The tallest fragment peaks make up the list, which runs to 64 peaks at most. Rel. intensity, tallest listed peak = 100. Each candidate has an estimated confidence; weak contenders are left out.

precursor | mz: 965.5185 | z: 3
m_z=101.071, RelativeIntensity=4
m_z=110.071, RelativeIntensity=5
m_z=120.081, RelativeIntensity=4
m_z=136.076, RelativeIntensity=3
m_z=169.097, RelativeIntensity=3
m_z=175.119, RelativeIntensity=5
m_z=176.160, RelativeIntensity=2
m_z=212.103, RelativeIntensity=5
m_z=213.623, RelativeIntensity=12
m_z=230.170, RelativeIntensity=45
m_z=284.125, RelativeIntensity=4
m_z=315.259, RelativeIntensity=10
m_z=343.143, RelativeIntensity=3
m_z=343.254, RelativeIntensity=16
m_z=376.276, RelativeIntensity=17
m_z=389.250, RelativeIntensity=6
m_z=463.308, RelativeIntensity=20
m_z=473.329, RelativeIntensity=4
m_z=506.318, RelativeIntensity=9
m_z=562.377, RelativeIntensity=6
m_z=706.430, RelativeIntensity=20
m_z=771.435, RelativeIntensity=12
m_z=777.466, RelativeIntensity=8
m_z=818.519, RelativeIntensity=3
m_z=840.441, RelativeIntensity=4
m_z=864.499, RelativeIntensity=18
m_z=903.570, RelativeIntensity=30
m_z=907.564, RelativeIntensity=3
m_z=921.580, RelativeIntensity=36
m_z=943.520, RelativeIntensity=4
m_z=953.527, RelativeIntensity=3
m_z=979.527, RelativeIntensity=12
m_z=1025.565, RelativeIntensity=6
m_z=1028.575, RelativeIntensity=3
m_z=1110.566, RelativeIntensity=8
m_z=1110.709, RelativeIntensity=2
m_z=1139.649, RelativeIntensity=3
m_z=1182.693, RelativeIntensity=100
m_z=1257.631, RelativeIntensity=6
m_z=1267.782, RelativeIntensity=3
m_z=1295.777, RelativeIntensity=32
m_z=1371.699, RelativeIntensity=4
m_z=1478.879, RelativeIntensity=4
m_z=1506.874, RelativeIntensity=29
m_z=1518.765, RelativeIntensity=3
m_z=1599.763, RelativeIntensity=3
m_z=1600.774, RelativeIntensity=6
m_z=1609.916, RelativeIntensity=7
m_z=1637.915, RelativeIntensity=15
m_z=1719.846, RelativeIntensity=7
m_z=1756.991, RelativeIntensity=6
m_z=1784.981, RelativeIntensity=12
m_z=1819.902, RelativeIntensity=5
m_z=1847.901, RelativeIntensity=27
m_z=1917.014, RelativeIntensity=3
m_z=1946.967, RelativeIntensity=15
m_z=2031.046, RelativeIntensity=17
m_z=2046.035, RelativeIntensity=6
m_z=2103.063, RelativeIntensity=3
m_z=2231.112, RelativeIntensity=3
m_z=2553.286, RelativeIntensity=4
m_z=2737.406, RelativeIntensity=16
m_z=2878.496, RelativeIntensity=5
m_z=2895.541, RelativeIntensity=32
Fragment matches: y1 +K(+229.16) = 376.276, y2 +S = 463.308, y3 +V = 562.377, y5 +GS = 706.430, y6 +A = 777.466, y7 +S = 864.499, y8 +D = 979.527, y9 +M = 1110.566, y10 +F = 1257.631, y13 +PNM = 1599.763, b1 +(+229.16)-I = 343.254, b2 +Y = 506.318, b6 = 1182.693, b7 +I = 1295.777, b9 +PN = 1506.874, b10 +M = 1637.915, b11 +F = 1784.981, b13 +MD = 2031.046, a1 = 315.259, a7 = 1267.782, a9 = 1478.879, a10 = 1609.916, a11 = 1756.991, int. PN = 212.103, int. PNM = 343.143, imm. F = 120.081, imm. Y = 136.076, tag ion = 230.170
Shortlist:
#1 (+229.16)-IYFGK(+229.16)DIPNMFMDSAGSVSK(+229.16) [very high]
Share of listed intensity explained: 60%
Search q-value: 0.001
Species: Homo sapiens
Measured neutral mass: 2893.534 Da
Order not fixed by the main ion series: F3-D6, P8-N9, G16-S17

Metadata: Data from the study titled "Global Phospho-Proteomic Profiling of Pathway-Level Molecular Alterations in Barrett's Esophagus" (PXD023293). The material is from Homo sapiens. The proteins underwent trypsin digestion. Measured on Q Exactive HF-X. Charge deconvolution was applied to those fragments whose charge was readable.